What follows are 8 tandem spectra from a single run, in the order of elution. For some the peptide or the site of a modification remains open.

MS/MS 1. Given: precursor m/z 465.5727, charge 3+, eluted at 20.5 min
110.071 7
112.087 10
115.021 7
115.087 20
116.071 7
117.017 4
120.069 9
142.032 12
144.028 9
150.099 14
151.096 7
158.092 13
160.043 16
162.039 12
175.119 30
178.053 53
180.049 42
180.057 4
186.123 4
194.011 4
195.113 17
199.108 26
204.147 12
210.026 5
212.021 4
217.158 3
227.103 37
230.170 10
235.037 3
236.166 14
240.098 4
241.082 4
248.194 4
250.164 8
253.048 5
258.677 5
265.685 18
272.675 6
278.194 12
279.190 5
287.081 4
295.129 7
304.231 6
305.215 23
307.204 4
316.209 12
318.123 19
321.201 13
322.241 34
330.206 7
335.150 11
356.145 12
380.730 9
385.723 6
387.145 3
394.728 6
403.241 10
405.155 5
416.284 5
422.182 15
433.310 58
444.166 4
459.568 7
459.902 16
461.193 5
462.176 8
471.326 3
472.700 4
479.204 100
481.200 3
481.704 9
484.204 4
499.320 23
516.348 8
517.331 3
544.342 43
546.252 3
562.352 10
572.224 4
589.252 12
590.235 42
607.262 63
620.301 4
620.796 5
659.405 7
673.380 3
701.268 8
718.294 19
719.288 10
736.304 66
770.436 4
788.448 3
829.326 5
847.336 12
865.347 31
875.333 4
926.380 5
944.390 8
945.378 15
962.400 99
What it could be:
#1 [TMTpro]-KPEEQGSC[Carbamidomethyl]R (99%)
PTMs: a TMTpro tag on the N-terminus and carbamidomethylation on C8
Calculated mass: 1393.6945 Da
Precursor error: +1.3 ppm
Intensity explained: 59%
Source protein: Ectonucleotide pyrophosphatase/phosphodiesterase family member 3 (Enpp3, Q6DYE8)
Residues: 47-55
Species: Mus musculus
Labelled peaks: 112.087 [R-NH3 immonium], 158.092 [y1-NH3], 175.119 [y1], 199.108 [int PE-CO], 217.158 [b1²⁺], 227.103 [int PE], 265.685 [b2²⁺], 295.129 [y5-H2O²⁺], 305.215 [intact tag], 318.123 [y2-NH3], 321.201 [b3-H2O²⁺], 330.206 [b3²⁺], 335.150 [y2], 356.145 [int PEE], 385.723 [b4-H2O²⁺], 394.728 [b4²⁺], 405.155 [y3-NH3], 422.182 [y3], 433.310 [b1], 459.568 [prec-H2O³⁺], 459.902 [prec-NH3³⁺], 461.193 [y4-H2O], 462.176 [y4-NH3], 472.700 [y8-H2O²⁺], 479.204 [y4], 481.704 [y8²⁺], 484.204 [int PEEQ], 589.252 [y5-H2O], 590.235 [y5-NH3], 607.262 [y5], 659.405 [b3], 718.294 [y6-H2O], 736.304 [y6], 770.436 [b4-H2O], 788.448 [b4], 847.336 [y7-H2O], 865.347 [y7], 944.390 [y8-H2O], 945.378 [y8-NH3], 962.400 [y8]

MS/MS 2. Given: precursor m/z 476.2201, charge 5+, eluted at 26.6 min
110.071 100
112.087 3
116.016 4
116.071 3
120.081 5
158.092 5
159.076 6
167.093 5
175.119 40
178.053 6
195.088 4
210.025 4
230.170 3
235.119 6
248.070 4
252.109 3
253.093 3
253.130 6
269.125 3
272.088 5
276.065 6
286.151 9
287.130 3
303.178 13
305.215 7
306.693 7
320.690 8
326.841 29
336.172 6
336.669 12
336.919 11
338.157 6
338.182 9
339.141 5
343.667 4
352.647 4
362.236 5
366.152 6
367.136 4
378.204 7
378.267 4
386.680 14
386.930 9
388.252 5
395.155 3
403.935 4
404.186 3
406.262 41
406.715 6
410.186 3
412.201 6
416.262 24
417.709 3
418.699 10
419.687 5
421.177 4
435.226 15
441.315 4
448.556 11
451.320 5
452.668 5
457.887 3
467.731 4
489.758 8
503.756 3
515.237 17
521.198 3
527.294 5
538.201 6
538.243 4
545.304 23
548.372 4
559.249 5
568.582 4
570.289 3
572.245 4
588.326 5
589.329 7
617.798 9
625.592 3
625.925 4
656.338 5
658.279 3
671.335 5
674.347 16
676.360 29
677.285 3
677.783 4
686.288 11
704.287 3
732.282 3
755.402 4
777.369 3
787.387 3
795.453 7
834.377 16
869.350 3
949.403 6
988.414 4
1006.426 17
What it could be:
#1 [TMTpro]-TPHDGGHGGGGHGDC[Carbamidomethyl]EELQR (99%)
PTMs: a TMTpro tag on the N-terminus and carbamidomethylation on C15
Calculated mass: 2376.0586 Da
Precursor error: +2.3 ppm
Intensity explained: 59%
Source protein: Electrogenic sodium bicarbonate cotransporter 1 (Slc4a4, O88343)
Residues: 419-438
Species: Mus musculus
Labelled peaks: 110.071 [H immonium], 112.087 [R-NH3 immonium], 158.092 [y1-NH3], 167.093 [int GH-CO], 175.119 [y1], 195.088 [int GH], 235.119 [int PH], 248.070 [int DC[Carbamidomethyl]-CO], 252.109 [int GGH], 253.093 [int HD], 276.065 [int DC[Carbamidomethyl]], 286.151 [y2-NH3], 303.178 [y2], 305.215 [intact tag], 320.690 [b3²⁺], 336.172 [b7³⁺], 367.136 [int HDGG], 378.204 [b4²⁺], 378.267 [a1], 406.262 [b1], 406.715 [b5²⁺], 412.201 [b11³⁺], 416.262 [y3], 435.226 [b6²⁺], 457.887 [b12³⁺], 503.756 [b7²⁺], 515.237 [b14³⁺], 527.294 [y4-H2O], 545.304 [y4], 568.582 [b15³⁺], 572.245 [y9²⁺], 617.798 [b11²⁺], 625.592 [y18³⁺], 625.925 [y18³⁺ iso1], 656.338 [y5-H2O], 674.347 [y5], 677.285 [y13-H2O²⁺], 677.783 [y13-H2O²⁺ iso1], 686.288 [y13²⁺], 755.402 [b4], 834.377 [y6], 869.350 [y17²⁺], 949.403 [y7], 988.414 [y8-H2O], 1006.426 [y8]

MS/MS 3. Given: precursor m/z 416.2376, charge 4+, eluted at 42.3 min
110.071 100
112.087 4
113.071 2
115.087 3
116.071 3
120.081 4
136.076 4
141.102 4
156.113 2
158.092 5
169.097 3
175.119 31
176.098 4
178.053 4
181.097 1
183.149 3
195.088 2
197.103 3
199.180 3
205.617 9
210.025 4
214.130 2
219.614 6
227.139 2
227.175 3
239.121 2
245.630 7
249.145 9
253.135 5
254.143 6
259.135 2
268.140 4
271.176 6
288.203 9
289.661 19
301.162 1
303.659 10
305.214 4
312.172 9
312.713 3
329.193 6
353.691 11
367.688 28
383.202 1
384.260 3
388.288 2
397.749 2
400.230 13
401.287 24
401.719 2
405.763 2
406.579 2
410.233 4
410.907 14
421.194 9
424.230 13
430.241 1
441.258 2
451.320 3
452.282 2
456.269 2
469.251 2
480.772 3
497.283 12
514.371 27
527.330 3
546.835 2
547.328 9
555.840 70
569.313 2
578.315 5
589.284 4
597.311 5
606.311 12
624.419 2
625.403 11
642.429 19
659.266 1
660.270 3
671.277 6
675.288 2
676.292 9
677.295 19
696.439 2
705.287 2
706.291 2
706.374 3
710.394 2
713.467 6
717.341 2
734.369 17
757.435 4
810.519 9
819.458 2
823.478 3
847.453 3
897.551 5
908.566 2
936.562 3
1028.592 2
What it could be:
#1 [TMTpro]-ENADIIREQIR selected as M+1 (40%)
Labelled peaks: 112.087 [R-NH3 immonium], 158.092 [y1-NH3], 175.119 [y1], 271.176 [y2-NH3], 288.203 [y2], 305.214 [intact tag], 706.374 [a4], 717.341 [b4-NH3], 734.369 [b4], 819.458 [a5], 847.453 [b5]

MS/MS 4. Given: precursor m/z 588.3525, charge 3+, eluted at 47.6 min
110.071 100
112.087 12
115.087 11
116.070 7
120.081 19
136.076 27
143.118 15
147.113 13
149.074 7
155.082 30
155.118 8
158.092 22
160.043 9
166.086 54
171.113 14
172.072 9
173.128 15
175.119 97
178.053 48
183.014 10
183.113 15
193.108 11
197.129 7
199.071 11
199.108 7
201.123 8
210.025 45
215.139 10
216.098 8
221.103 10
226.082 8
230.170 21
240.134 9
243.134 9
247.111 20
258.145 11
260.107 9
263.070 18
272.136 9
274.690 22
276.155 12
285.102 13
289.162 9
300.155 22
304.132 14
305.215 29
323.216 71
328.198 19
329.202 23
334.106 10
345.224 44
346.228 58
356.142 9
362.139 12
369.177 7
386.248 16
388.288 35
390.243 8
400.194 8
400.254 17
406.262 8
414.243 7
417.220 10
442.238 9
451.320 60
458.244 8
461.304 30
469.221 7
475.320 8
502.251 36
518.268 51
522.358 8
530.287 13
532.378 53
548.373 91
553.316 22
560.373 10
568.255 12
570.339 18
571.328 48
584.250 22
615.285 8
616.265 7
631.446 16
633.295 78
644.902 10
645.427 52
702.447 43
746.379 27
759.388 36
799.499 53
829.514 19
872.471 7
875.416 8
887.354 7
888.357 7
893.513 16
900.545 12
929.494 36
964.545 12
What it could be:
#1 VK[TMTpro]VM[Oxidation]DAPGPPK[TMTpro] (99%)
PTMs: a TMTpro tag on K2, oxidation on M4 and a TMTpro tag on K11
Calculated mass: 1762.0308 Da
Precursor error: +2.7 ppm
Intensity explained: 27%
Source protein: Titin (Ttn, A2ASS6)
Residues: 17695-17705
Species: Mus musculus
Labelled peaks: 274.690 [y2²⁺], 305.215 [intact tag], 323.216 [y3²⁺], 334.106 [int M[Oxidation]DA], 362.139 [int VM[Oxidation]D], 400.254 [y5²⁺], 451.320 [y1], 532.378 [b2], 548.373 [y2], 631.446 [b3], 645.427 [y3], 702.447 [y4], 799.499 [y5], 829.514 [b5-CH4SO], 893.513 [b5], 900.545 [b6-CH4SO], 964.545 [b6]

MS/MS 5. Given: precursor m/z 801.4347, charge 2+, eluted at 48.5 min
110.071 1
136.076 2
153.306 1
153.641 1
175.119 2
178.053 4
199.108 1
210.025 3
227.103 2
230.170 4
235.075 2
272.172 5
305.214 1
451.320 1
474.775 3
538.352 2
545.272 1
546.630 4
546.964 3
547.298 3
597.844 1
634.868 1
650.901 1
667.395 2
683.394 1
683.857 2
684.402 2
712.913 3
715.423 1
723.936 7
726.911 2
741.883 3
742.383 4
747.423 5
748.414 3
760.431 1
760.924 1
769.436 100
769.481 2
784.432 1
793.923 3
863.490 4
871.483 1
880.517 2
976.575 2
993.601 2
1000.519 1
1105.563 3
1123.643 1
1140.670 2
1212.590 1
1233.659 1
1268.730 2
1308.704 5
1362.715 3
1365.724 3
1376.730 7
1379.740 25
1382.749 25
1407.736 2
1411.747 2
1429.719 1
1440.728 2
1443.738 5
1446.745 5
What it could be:
#1 SM[Oxidation]VQFIGRESK[TMTpro] (90%)
PTMs: oxidation on M2 and a TMTpro tag on K11
Calculated mass: 1600.8568 Da
Precursor error: -1.2 ppm
Intensity explained: 43%
Source protein: Mitochondrial carrier homolog 2 (Mtch2, Q791V5)
Residues: 148-158
Species: Mus musculus
Labelled peaks: 235.075 [b2], 305.214 [intact tag], 451.320 [y1], 538.352 [y2], 545.272 [b5-CH4SO], 634.868 [y8²⁺], 667.395 [y3], 684.402 [y9²⁺], 769.436 [prec-CH4SO²⁺], 863.490 [y5-NH3], 871.483 [b8-CH4SO], 880.517 [y5], 976.575 [y6-NH3], 993.601 [y6], 1000.519 [b9-CH4SO], 1123.643 [y7-NH3], 1140.670 [y7], 1268.730 [y8]

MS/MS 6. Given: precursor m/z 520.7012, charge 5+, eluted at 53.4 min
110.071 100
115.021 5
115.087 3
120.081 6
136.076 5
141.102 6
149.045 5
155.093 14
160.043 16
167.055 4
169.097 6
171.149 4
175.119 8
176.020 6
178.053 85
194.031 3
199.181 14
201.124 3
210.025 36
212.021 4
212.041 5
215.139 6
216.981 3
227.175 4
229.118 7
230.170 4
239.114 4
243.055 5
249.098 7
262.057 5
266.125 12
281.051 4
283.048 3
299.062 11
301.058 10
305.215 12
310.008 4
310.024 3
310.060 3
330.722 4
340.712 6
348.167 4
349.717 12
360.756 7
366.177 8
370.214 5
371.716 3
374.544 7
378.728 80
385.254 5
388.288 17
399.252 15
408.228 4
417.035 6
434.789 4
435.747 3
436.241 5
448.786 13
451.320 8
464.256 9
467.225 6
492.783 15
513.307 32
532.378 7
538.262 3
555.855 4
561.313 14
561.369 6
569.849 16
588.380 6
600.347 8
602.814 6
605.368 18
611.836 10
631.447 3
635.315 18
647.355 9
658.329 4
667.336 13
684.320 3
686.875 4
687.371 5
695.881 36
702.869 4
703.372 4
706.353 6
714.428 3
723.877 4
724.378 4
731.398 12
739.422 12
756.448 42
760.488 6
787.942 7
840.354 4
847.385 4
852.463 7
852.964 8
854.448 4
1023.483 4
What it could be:
#1 HQK[TMTpro]VVEIAPATHLDPQLRSR (99%)
PTMs: a TMTpro tag on K3
Calculated mass: 2598.4679 Da
Precursor error: +0.7 ppm
Intensity explained: 60%
Labelled peaks: 110.071 [H immonium], 141.102 [int AP-CO], 169.097 [int AP], 175.119 [y1], 201.124 [int VE-CO], 229.118 [int VE], 239.114 [int TH], 249.098 [b2-NH3], 266.125 [b2], 305.215 [intact tag], 340.712 [b3-H2O²⁺], 349.717 [b3²⁺], 366.177 [int HLD], 370.214 [y6-NH3²⁺], 374.544 [y9³⁺], 378.728 [y6²⁺], 399.252 [b4²⁺], 408.228 [y10³⁺], 436.241 [y7²⁺], 448.786 [b5²⁺], 464.256 [y12³⁺], 467.225 [int THLD], 492.783 [y8²⁺], 513.307 [b6²⁺], 532.378 [int K[TMTpro]V], 561.313 [y9²⁺], 561.369 [int QK[TMTpro]], 569.849 [b7²⁺], 605.368 [b8²⁺], 611.836 [y10²⁺], 631.447 [int K[TMTpro]VV], 635.315 [int PATHLD], 647.355 [y11²⁺], 686.875 [y12-H2O²⁺], 687.371 [y12-NH3²⁺], 695.881 [y12²⁺], 731.398 [y13²⁺], 739.422 [y6-NH3], 756.448 [y6], 760.488 [int K[TMTpro]VVE], 787.942 [y14²⁺], 852.463 [y15²⁺], 852.964 [y15²⁺ iso1], 854.448 [y7-NH3]

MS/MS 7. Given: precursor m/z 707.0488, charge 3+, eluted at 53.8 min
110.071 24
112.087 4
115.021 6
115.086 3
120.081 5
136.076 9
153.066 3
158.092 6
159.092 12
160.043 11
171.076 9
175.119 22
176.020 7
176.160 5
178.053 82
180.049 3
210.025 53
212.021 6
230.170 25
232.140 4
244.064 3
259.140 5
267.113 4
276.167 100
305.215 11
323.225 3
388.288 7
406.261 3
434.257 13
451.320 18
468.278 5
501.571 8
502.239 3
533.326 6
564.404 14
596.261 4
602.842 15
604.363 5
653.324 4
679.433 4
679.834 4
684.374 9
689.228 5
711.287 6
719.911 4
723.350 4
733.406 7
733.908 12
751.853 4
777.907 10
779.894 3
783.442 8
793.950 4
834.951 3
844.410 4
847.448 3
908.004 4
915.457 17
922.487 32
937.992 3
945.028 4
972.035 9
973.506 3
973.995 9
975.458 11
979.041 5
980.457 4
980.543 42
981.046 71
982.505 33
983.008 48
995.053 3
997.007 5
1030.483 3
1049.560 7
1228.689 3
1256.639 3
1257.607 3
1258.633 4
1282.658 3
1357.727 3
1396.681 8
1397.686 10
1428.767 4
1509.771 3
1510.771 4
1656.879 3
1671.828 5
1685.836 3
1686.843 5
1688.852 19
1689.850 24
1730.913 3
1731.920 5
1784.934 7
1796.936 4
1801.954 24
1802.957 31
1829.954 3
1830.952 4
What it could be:
#1 WTRVNK[TMTpro]DYVVYDTR (99%)
PTMs: a TMTpro tag on K6
Calculated mass: 2118.1183 Da
Precursor error: +3.0 ppm
Intensity explained: 24%
Source protein: Titin (Ttn, A2ASS6)
Residues: 31075-31088
Species: Mus musculus
Labelled peaks: 112.087 [R-NH3 immonium], 136.076 [Y immonium], 158.092 [y1-NH3], 159.092 [W immonium], 175.119 [y1], 259.140 [y2-NH3], 276.167 [y2], 305.215 [intact tag], 602.842 [b7²⁺], 653.324 [y5], 684.374 [b8²⁺], 733.908 [b9²⁺], 783.442 [b10²⁺], 915.457 [y7], 922.487 [b12²⁺], 1030.483 [y8]

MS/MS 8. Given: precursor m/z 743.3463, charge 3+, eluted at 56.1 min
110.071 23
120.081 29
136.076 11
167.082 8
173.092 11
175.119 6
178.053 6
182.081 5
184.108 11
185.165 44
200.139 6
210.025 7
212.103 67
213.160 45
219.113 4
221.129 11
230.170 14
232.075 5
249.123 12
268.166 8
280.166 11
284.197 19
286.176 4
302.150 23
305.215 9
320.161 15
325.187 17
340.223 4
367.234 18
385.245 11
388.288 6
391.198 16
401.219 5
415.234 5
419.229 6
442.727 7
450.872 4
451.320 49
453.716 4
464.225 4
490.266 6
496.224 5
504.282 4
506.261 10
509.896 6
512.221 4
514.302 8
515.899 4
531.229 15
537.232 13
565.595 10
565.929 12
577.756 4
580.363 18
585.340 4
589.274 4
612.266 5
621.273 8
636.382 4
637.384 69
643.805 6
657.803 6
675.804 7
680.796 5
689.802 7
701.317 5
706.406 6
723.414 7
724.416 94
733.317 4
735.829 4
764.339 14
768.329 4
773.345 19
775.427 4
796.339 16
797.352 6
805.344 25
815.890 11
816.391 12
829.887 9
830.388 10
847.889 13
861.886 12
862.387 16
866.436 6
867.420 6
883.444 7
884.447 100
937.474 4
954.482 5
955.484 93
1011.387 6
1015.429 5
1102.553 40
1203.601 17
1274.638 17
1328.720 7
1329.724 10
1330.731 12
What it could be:
#1 [TMTpro]-M[Oxidation]AC[Carbamidomethyl]GGHGYSHSSGIPNIY (80%)
Labelled peaks: 110.071 [H immonium], 136.076 [Y immonium], 182.081 [y1], 305.215 [intact tag], 391.198 [y3-H2O], 496.224 [b7²⁺], 506.261 [y4], 577.756 [b8²⁺], 612.266 [b9-H2O²⁺], 621.273 [b9²⁺], 680.796 [b10-H2O²⁺], 689.802 [b10²⁺], 733.317 [b11²⁺], 796.339 [b13-H2O²⁺], 805.344 [b13²⁺], 861.886 [b14²⁺], 862.387 [b14²⁺ iso1]

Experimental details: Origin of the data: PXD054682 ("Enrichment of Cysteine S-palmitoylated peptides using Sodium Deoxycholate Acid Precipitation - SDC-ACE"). Organisms in this study: Acyrthosiphon pisum and Mus musculus. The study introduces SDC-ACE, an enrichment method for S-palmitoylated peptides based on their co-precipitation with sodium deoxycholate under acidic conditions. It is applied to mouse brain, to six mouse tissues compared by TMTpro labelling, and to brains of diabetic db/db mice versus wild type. The protease here was trypsin. Dissociation method: HCD.